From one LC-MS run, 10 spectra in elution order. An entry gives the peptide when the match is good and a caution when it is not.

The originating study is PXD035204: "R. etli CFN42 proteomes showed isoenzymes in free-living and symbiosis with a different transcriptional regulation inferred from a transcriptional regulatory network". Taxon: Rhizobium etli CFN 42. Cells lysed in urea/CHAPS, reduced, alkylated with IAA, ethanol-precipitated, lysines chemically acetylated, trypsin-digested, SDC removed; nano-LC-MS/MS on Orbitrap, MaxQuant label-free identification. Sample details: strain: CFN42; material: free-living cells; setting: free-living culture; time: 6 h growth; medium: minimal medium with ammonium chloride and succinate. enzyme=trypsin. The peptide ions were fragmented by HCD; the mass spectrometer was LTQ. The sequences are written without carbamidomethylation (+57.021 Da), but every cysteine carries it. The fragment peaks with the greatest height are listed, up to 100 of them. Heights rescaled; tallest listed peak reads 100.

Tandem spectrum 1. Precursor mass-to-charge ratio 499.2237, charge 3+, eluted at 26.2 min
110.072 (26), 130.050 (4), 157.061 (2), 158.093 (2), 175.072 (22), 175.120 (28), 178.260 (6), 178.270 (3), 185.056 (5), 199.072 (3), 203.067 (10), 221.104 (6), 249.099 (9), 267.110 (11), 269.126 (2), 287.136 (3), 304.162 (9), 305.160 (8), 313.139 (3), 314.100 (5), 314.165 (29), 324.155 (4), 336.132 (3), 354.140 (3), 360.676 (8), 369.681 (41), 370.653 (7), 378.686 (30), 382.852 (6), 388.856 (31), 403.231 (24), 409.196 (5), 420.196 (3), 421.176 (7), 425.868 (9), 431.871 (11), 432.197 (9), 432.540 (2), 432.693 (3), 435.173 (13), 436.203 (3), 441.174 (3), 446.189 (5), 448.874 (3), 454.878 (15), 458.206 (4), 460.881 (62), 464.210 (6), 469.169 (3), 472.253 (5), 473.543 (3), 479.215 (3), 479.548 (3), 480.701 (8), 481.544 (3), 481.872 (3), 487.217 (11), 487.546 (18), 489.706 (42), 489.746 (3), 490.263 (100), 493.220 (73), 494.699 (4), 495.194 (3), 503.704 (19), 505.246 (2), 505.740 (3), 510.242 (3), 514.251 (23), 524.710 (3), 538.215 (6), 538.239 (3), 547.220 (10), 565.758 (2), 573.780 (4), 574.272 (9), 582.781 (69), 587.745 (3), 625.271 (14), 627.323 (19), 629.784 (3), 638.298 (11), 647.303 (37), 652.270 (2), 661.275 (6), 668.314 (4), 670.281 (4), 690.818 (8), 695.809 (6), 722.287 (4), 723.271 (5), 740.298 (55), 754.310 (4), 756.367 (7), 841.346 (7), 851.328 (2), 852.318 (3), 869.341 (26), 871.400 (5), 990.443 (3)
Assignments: 175.120 -> y1+; 304.162 -> y2+; 403.231 -> y3+; 490.263 -> y4+; 627.323 -> y5+; 314.165 -> y5++; 756.367 -> y6+; 378.686 -> y6++; 871.400 -> y7+; 436.203 -> y7++; 514.251 -> y8++; 582.781 -> y9++; 388.856 -> y9+++; 647.303 -> y10++; 431.871 -> y10+++; 690.818 -> y11++; 460.881 -> y11+++; 203.067 -> b2+; 469.169 -> b4+; 625.271 -> b5+; 313.139 -> b5++; 740.298 -> b6+; 370.653 -> b6++; 869.341 -> b7+; 435.173 -> b7++; 503.704 -> b8++; 547.220 -> b9++; 661.275 -> b11++; 158.093 -> y1-NH3+; 287.136 -> y2-NH3+; 472.253 -> y4-H2O+; 305.160 -> y5-H2O++; 369.681 -> y6-H2O++; 505.246 -> y8-H2O++; 505.740 -> y8-NH3++; 573.780 -> y9-H2O++; 574.272 -> y9-NH3++; 638.298 -> y10-H2O++; 185.056 -> b2-H2O+; 314.100 -> b3-H2O+; 722.287 -> b6-H2O+; 723.271 -> b6-NH3+; 851.328 -> b7-H2O+; 852.318 -> b7-NH3+; 494.699 -> b8-H2O++; 495.194 -> b8-NH3++; 538.215 -> b9-H2O++; 587.745 -> b10-H2O++; 652.270 -> b11-H2O++; 175.072 -> a2+; 441.174 -> a4+; 841.346 -> a7+; 493.220 -> parent-H2O+++; 249.099 -> int EH-H2O; 267.110 -> int EH; 336.132 -> int SEH-H2O; 354.140 -> int SEH; 409.196 -> int HRD; 510.242 -> int SEHR; 538.239 -> int EHRD; 110.072 -> imm H
Putative peptide: DSEHRDEHSVER 99%
Mods: none
Error: +3.0 ppm
Intensity explained: 80%

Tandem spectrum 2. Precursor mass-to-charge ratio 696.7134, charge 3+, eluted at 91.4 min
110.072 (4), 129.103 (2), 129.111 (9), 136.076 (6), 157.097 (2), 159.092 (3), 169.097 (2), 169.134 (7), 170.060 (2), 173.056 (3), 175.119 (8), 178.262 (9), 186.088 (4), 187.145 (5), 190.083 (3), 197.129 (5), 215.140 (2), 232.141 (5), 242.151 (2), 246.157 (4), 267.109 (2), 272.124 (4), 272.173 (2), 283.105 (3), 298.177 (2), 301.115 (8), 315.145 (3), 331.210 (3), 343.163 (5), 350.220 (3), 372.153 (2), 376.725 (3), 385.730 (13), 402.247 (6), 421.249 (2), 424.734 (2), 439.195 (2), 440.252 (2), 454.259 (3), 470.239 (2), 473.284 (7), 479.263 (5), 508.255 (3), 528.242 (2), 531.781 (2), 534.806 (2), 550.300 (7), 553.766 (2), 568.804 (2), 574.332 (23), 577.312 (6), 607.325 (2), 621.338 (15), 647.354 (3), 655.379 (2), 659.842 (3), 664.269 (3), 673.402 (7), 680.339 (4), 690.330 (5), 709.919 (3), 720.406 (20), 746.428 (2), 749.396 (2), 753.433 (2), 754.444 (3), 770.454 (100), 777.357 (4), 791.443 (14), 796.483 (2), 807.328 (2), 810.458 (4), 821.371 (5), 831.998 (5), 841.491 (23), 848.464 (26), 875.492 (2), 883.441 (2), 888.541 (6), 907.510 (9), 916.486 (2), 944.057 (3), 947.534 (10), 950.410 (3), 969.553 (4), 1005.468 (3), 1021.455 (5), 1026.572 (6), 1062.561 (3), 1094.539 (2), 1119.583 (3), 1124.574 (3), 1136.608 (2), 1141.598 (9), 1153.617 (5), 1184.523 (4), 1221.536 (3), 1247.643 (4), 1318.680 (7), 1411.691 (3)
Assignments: 175.119 -> y1+; 232.141 -> y2+; 331.210 -> y3+; 402.247 -> y4+; 473.284 -> y5+; 574.332 -> y6+; 673.402 -> y7+; 770.454 -> y8+; 385.730 -> y8++; 841.491 -> y9+; 421.249 -> y9++; 969.553 -> y10+; 1026.572 -> y11+; 1141.598 -> y12+; 350.220 -> b3+; 479.263 -> b4+; 550.300 -> b5+; 621.338 -> b6+; 720.406 -> b7+; 791.443 -> b8+; 848.464 -> b9+; 424.734 -> b9++; 947.534 -> b10+; 1062.561 -> b11+; 531.781 -> b11++; 1119.583 -> b12+; 1247.643 -> b13+; 1318.680 -> b14+; 659.842 -> b14++; 753.433 -> y8-NH3+; 376.725 -> y8-H2O++; 1124.574 -> y12-NH3+; 749.396 -> b16-NH3++; 129.103 -> int GV-CO; 157.097 -> int GV; 169.097 -> int AP; 169.134 -> int PV-CO; 173.056 -> int DG; 186.088 -> int GQ; 197.129 -> int PV; 242.151 -> int AAV; 267.109 -> int HE; 272.124 -> int EAA; 298.177 -> int PVT; 301.115 -> int DGQ; 343.163 -> int AGVD; 372.153 -> int DGQA; 440.252 -> int PVTAA; 110.072 -> imm H
Putative peptide: IVHEAAVAGVDGQAPVTAAVGR 99%
Mods: none
Error: +2.9 ppm
Intensity explained: 70%

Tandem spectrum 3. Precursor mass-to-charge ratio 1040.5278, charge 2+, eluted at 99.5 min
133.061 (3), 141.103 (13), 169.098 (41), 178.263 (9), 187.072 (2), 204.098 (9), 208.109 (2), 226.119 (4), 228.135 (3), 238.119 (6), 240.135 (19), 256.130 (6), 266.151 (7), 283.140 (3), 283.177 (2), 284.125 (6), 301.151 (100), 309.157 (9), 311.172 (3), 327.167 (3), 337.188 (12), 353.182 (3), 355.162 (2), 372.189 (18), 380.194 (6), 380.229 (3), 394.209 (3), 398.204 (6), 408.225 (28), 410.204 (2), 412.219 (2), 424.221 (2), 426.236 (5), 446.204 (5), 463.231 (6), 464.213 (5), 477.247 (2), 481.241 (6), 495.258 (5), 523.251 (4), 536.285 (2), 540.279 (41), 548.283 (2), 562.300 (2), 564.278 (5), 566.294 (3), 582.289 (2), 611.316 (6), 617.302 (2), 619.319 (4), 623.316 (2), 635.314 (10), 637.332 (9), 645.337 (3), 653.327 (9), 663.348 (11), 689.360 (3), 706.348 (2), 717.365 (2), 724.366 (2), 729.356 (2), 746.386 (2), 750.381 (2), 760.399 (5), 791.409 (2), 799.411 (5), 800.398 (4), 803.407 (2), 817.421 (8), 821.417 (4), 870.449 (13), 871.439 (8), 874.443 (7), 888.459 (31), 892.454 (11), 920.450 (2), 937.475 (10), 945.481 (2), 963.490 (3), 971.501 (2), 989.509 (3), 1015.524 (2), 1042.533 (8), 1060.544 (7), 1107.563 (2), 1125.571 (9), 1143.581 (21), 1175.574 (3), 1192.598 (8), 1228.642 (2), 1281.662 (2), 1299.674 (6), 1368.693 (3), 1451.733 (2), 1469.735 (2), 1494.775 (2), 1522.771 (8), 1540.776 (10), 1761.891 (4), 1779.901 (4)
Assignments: 133.061 -> y1+; 204.098 -> y2+; 301.151 -> y3+; 372.189 -> y4+; 540.279 -> y6+; 611.316 -> y7+; 937.475 -> y11+; 1192.598 -> y14+; 226.119 -> b2+; 394.209 -> b4+; 481.241 -> b5+; 746.386 -> b8+; 817.421 -> b9+; 888.459 -> b10+; 1042.533 -> b12+; 1143.581 -> b13+; 1368.693 -> b16+; 1469.735 -> b17+; 1540.776 -> b18+; 1779.901 -> b21+; 187.072 -> y2-NH3+; 283.140 -> y3-H2O+; 284.125 -> y3-NH3+; 355.162 -> y4-NH3+; 523.251 -> y6-NH3+; 920.450 -> y11-NH3+; 1175.574 -> y14-NH3+; 208.109 -> b2-H2O+; 463.231 -> b5-H2O+; 464.213 -> b5-NH3+; 729.356 -> b8-NH3+; 799.411 -> b9-H2O+; 800.398 -> b9-NH3+; 870.449 -> b10-H2O+; 871.439 -> b10-NH3+; 1125.571 -> b13-H2O+; 1451.733 -> b17-H2O+; 1522.771 -> b18-H2O+; 1761.891 -> b21-H2O+; 141.103 -> int PA-CO; 169.098 -> int PA; 238.119 -> int PAS-H2O; 240.135 -> int PAA; 256.130 -> int PAS; 266.151 -> int PPA; 311.172 -> int PAAA; 327.167 -> int APGT; 337.188 -> int PPAA; 353.182 -> int PPAS; 398.204 -> int PGATA; 408.225 -> int PPAAA; 410.204 -> int PGTPG; 495.258 -> int PGATAP
Putative peptide: QPPASPPAAAPGTPGATAPAAPAN 99%
Mods: none
Error: +1.2 ppm
Intensity explained: 74%

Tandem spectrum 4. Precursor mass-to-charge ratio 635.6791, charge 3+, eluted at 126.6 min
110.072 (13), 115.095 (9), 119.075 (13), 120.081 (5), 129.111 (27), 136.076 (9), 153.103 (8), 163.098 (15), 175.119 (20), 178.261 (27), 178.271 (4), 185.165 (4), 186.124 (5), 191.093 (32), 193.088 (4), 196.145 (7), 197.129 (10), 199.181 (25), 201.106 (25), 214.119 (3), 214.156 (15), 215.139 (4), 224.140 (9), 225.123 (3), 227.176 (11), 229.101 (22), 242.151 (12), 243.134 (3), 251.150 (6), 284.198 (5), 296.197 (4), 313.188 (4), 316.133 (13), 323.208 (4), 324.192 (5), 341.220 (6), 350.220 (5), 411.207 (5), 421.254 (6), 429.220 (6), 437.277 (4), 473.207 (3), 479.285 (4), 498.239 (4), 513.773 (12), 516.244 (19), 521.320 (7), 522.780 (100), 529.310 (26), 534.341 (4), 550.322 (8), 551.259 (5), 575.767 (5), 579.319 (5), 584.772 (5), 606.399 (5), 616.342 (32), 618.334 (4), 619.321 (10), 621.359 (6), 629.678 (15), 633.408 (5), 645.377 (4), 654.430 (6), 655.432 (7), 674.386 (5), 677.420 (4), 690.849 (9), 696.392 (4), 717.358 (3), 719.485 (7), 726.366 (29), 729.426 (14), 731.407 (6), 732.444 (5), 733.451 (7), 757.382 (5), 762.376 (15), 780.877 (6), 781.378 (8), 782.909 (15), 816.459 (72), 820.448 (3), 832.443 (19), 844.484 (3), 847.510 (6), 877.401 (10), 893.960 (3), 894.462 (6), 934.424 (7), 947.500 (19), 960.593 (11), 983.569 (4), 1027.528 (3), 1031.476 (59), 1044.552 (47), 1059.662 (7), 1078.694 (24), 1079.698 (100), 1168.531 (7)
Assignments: 175.119 -> y1+; 762.376 -> y8+; 877.401 -> y9+; 934.424 -> y10+; 1031.476 -> y11+; 516.244 -> y11++; 1168.531 -> y12+; 584.772 -> y12++; 690.849 -> y14++; 726.366 -> y15++; 782.909 -> y16++; 832.443 -> y17++; 242.151 -> b2+; 341.220 -> b3+; 575.767 -> y12-H2O++; 717.358 -> y15-H2O++; 224.140 -> b2-H2O+; 225.123 -> b2-NH3+; 323.208 -> b3-H2O+; 324.192 -> b3-NH3+; 437.277 -> b4-NH3+; 606.399 -> b6-H2O+; 719.485 -> b7-H2O+; 214.156 -> a2+; 629.678 -> parent-H2O+++; 284.198 -> int VIA; 350.220 -> int VLH; 421.254 -> int AVLH; 110.072 -> imm H
Putative peptide: QLVIAVLHPGDGSGSALDR 99%
Mods: none
Error: +2.0 ppm
Intensity explained: 26%

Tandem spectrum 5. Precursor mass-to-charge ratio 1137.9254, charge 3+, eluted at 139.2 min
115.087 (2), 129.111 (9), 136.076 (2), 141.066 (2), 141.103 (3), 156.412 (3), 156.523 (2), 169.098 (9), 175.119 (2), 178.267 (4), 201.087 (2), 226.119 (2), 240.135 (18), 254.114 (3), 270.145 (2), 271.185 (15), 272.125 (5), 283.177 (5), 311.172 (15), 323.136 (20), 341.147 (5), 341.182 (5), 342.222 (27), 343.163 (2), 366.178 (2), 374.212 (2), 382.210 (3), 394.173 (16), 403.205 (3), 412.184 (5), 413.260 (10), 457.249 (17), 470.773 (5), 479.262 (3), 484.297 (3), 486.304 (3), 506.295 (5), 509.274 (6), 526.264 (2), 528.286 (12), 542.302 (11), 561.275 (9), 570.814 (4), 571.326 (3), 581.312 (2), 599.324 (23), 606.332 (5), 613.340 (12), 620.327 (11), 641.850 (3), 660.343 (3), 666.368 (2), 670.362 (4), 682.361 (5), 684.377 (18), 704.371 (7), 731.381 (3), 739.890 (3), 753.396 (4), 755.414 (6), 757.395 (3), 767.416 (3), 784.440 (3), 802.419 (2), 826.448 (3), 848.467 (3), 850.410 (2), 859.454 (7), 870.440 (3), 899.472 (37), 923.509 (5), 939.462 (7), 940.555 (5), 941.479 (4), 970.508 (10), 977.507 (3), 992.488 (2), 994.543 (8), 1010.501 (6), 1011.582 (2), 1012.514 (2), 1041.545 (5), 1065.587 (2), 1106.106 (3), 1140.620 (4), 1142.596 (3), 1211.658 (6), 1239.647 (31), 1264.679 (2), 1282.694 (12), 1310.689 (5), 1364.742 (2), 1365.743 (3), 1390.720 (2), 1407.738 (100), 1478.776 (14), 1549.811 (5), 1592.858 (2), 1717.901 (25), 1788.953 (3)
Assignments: none made
Putative peptide: no reliable match

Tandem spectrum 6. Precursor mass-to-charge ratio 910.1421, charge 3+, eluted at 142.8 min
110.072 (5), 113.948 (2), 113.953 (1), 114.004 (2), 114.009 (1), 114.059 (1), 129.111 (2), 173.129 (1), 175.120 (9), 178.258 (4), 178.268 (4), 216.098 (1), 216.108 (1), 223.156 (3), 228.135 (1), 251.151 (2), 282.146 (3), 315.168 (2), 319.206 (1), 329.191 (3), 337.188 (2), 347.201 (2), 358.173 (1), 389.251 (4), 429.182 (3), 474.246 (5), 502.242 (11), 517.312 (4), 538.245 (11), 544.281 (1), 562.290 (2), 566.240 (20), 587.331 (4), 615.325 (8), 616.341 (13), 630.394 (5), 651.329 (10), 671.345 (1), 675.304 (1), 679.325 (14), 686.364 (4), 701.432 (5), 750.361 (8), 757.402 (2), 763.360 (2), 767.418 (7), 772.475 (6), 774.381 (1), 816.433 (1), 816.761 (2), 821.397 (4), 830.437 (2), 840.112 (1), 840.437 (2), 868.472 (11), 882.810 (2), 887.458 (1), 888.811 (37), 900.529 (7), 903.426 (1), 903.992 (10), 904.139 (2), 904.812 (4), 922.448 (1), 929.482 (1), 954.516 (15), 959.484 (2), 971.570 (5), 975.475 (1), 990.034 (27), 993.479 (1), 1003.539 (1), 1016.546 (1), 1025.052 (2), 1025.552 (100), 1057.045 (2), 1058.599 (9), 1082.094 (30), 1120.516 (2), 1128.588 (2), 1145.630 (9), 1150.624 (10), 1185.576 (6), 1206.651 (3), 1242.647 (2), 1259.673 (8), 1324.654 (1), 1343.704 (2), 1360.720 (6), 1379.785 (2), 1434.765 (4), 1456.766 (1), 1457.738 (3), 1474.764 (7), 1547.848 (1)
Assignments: 175.120 -> y1+; 616.341 -> y6+; 830.437 -> y8+; 959.484 -> y9+; 1185.576 -> y11+; 671.345 -> y12++; 868.472 -> y16++; 903.992 -> y17++; 954.516 -> y18++; 990.034 -> y19++; 1025.552 -> y20++; 1082.094 -> y21++; 1150.624 -> y22++; 816.433 -> y23+++; 840.112 -> y24+++; 282.146 -> b3+; 429.182 -> b4+; 566.240 -> b5+; 679.325 -> b6+; 750.361 -> b7+; 821.397 -> b8+; 922.448 -> b9+; 993.479 -> b10+; 1057.045 -> b20++; 358.173 -> y3-NH3+; 1324.654 -> y12-NH3+; 1016.546 -> y20-H2O++; 502.242 -> b5-CH4SO+; 615.325 -> b6-CH4SO+; 686.364 -> b7-CH4SO+; 757.402 -> b8-CH4SO+; 929.482 -> b10-CH4SO+; 975.475 -> b10-H2O+; 538.245 -> a5+; 651.329 -> a6+; 888.811 -> parent-CH4SO+++; 904.139 -> parent-H2O+++; 223.156 -> int HI-CO; 251.151 -> int HI; 315.168 -> int AATA; 110.072 -> imm H; 816.761 -> y23+++ isotope
Putative peptide: (-17.03)-QVAM(+15.99)HIAATAPLAIRPEEVDAAVAER 99%
Mods: cyclisation to pyroglutamate on the N-terminus and oxidation on M4
Error: +1.1 ppm
Intensity explained: 71%

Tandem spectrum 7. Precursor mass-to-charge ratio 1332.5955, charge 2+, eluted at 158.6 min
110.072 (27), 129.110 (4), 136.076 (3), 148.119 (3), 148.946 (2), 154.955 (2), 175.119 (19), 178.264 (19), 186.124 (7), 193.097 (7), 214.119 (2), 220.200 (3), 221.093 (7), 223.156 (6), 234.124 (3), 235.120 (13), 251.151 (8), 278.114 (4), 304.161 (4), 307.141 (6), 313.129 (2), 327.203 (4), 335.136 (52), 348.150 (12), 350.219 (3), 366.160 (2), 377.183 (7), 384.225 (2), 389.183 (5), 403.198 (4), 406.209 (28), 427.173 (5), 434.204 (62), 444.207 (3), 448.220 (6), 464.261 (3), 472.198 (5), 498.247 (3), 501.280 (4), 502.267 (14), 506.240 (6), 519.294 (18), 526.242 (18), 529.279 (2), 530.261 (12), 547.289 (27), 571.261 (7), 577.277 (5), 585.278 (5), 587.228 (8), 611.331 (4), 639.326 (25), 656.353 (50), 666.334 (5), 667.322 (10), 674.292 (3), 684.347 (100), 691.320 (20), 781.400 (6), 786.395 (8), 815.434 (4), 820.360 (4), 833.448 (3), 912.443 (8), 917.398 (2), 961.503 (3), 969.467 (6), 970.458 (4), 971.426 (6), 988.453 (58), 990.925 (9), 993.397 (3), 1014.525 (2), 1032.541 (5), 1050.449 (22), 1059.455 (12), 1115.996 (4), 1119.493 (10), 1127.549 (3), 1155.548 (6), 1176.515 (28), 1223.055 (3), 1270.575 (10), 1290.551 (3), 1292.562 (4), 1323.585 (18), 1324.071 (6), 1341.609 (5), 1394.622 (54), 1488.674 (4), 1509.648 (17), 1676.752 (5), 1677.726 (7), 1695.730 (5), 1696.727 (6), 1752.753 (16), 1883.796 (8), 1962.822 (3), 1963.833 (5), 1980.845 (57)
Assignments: 175.119 -> y1+; 304.161 -> y2+; 506.240 -> y4+; 577.277 -> y5+; 691.320 -> y6+; 820.360 -> y7+; 988.453 -> y9+; 1119.493 -> y10+; 1176.515 -> y11+; 1323.585 -> y12+; 1394.622 -> y13+; 1509.648 -> y14+; 1695.730 -> y15+; 1752.753 -> y16+; 1883.796 -> y17+; 1980.845 -> y18+; 990.925 -> y18++; 1059.455 -> y19++; 1115.996 -> y20++; 221.093 -> b2+; 335.136 -> b3+; 434.204 -> b4+; 547.289 -> b5+; 684.347 -> b6+; 781.400 -> b7+; 912.443 -> b8+; 969.467 -> b9+; 1155.548 -> b10+; 1270.575 -> b11+; 1341.609 -> b12+; 1488.674 -> b13+; 1676.752 -> b15+; 674.292 -> y6-NH3+; 971.426 -> y9-NH3+; 1677.726 -> y15-H2O+; 1962.822 -> y18-H2O+; 1963.833 -> y18-NH3+; 1050.449 -> y19-H2O++; 529.279 -> b5-H2O+; 530.261 -> b5-NH3+; 666.334 -> b6-H2O+; 667.322 -> b6-NH3+; 193.097 -> a2+; 307.141 -> a3+; 406.209 -> a4+; 519.294 -> a5+; 656.353 -> a6+; 1127.549 -> a10+; 1324.071 -> parent-NH3++; 186.124 -> int NV-CO; 214.119 -> int NV; 223.156 -> int LH-CO; 235.120 -> int HP; 251.151 -> int LH; 278.114 -> int YN; 327.203 -> int NVL; 350.219 -> int VLH; 366.160 -> int HPM; 377.183 -> int YNV; 464.261 -> int NVLH; 587.228 -> int PMGWD; 110.072 -> imm H; 136.076 -> imm Y; 1696.727 -> y15+ isotope
Putative peptide: GYNVLHPMGWDAFGMPAENAAMER 99%
Mods: none
Error: +1.7 ppm
Intensity explained: 82%

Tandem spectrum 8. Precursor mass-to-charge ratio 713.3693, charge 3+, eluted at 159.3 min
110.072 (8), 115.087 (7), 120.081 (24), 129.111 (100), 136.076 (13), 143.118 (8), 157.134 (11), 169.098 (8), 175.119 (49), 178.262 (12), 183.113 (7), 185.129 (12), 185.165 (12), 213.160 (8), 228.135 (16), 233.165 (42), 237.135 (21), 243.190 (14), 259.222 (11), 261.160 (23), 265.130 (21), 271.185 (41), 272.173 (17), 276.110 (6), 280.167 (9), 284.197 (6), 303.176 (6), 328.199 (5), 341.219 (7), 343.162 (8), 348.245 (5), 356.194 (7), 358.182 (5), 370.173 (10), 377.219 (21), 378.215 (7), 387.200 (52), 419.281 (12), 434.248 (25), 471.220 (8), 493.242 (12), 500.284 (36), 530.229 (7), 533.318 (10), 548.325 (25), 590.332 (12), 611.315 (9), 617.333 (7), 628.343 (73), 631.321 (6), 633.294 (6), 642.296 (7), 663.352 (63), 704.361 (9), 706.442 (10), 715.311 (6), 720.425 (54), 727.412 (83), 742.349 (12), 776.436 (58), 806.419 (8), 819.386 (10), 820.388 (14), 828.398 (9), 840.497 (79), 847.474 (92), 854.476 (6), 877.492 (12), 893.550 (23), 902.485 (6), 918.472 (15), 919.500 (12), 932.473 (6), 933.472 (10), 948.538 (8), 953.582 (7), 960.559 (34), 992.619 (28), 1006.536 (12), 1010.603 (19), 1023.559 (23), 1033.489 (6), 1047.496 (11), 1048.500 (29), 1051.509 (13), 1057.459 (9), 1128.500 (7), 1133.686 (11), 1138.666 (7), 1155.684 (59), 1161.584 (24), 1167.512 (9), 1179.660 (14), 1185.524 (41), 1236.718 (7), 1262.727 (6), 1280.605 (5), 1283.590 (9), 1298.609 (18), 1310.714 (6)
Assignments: 175.119 -> y1+; 387.200 -> y3+; 500.284 -> y4+; 628.343 -> y5+; 727.412 -> y6+; 840.497 -> y7+; 953.582 -> y8+; 1010.603 -> y9+; 1138.666 -> y11+; 1310.714 -> y13+; 228.135 -> b3+; 356.194 -> b5+; 471.220 -> b6+; 828.398 -> b9+; 1057.459 -> b12+; 1128.500 -> b13+; 1185.524 -> b14+; 1298.609 -> b15+; 370.173 -> y3-NH3+; 611.315 -> y5-NH3+; 918.472 -> y18-H2O++; 663.352 -> b8-H2O+; 1167.512 -> b14-H2O+; 1280.605 -> b15-H2O+; 328.199 -> a5+; 284.197 -> int GIL; 341.219 -> int LVQ; 343.162 -> int VGAD; 358.182 -> int PLM(+15.99); 530.229 -> int PLM(+15.99)GD
Putative peptide: GAVGADPLM(+15.99)GDGAGILVQIPDR 99%
Mods: oxidation on M9
Error: +1.1 ppm
Intensity explained: 35%

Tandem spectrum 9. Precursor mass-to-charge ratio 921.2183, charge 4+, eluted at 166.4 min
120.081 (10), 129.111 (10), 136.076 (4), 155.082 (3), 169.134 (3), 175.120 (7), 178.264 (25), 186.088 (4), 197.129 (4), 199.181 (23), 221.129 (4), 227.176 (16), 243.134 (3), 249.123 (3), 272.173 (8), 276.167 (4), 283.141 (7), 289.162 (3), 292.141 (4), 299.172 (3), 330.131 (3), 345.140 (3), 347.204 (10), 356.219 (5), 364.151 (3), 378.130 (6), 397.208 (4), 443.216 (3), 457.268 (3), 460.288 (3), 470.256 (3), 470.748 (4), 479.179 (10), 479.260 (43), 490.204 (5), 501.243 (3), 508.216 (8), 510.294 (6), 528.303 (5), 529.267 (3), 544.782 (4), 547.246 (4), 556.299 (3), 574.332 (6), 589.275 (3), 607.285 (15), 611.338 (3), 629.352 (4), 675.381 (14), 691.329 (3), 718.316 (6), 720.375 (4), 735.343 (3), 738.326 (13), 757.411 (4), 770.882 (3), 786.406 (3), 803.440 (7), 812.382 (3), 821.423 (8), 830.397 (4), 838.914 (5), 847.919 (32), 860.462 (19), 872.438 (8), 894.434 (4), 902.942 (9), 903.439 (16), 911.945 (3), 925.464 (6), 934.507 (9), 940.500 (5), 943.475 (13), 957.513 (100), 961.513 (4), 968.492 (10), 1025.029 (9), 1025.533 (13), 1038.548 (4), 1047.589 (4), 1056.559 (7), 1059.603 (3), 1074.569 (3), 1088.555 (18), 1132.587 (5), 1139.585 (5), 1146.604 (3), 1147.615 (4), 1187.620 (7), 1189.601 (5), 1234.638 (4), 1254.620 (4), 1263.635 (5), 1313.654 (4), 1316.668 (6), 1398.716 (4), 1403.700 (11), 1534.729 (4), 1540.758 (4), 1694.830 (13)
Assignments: 175.120 -> y1+; 276.167 -> y2+; 347.204 -> y3+; 460.288 -> y4+; 574.332 -> y5+; 675.381 -> y6+; 803.440 -> y7+; 860.462 -> y8+; 957.513 -> y9+; 479.260 -> y9++; 1088.555 -> y10+; 544.782 -> y10++; 1187.620 -> y11+; 1316.668 -> y12+; 1403.700 -> y13+; 1540.758 -> y14+; 770.882 -> y14++; 1694.830 -> y16+; 847.919 -> y16++; 911.945 -> y17++; 968.492 -> y18++; 1025.029 -> y19++; 1074.569 -> y20++; 1189.601 -> y22++; 1313.654 -> y24++; 227.176 -> b2+; 356.219 -> b3+; 457.268 -> b4+; 528.303 -> b5+; 629.352 -> b6+; 757.411 -> b8+; 872.438 -> b9+; 943.475 -> b10+; 1056.559 -> b11+; 1534.729 -> b15+; 786.406 -> y7-NH3+; 470.256 -> y9-H2O++; 470.748 -> y9-NH3++; 838.914 -> y16-H2O++; 902.942 -> y17-H2O++; 903.439 -> y17-NH3++; 1254.620 -> y23-NH3++; 510.294 -> b5-H2O+; 611.338 -> b6-H2O+; 925.464 -> b10-H2O+; 1038.548 -> b11-H2O+; 199.181 -> a2+; 155.082 -> int PG; 186.088 -> int GQ; 221.129 -> int TF-CO; 243.134 -> int IE; 249.123 -> int TF; 283.141 -> int QPG; 292.141 -> int PGH; 299.172 -> int NIA; 330.131 -> int DDV; 345.140 -> int TGAD; 364.151 -> int TFD; 378.130 -> int FDD; 443.216 -> int DDVL; 479.179 -> int TFDD; 508.216 -> int PGHSE; 607.285 -> int PGHSEV; 120.081 -> imm F; 1025.533 -> y19++ isotope
Putative peptide: IIETATGADALTFDDVLLQPGHSEVMPGQTNIATR 99%
Mods: none
Error: +2.3 ppm
Intensity explained: 76%

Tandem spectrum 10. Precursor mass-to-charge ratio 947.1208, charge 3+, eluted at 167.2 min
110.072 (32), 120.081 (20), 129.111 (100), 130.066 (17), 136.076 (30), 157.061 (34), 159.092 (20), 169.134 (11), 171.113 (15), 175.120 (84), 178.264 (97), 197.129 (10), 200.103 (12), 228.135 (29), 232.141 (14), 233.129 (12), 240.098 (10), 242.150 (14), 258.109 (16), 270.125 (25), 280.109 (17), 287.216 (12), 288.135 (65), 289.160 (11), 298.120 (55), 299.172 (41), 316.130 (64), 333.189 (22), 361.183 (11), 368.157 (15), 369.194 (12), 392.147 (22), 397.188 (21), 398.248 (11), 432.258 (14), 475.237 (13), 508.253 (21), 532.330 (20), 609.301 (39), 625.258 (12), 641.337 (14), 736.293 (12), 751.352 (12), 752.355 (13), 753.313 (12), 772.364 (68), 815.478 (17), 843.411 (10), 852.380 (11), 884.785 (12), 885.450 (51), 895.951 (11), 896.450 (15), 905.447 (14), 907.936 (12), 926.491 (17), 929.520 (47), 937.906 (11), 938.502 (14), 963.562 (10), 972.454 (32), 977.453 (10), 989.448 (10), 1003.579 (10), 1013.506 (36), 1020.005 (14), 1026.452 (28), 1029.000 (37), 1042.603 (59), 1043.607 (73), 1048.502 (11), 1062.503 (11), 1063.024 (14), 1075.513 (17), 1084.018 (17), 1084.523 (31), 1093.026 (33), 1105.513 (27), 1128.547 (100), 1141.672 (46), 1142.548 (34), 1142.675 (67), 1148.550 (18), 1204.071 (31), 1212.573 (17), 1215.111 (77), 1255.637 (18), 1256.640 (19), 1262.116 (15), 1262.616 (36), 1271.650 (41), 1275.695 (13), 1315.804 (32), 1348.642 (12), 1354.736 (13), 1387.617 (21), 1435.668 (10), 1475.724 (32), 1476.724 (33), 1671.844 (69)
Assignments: none made
Putative peptide: none found
Some peaks fit a peptide that may have been co-isolated: EWVQEQTEHPVGYLEQLYTFADR [z=3] - 175.120 -> y1+; 316.130 -> b2+; 361.183 -> y3+; 508.253 -> y4+; 609.301 -> y5+; 772.364 -> y6+; 885.450 -> y7+; 1013.506 -> y8+; 1142.548 -> y9+; 1255.637 -> y10+; 1475.724 -> y12+; 1671.844 -> y14+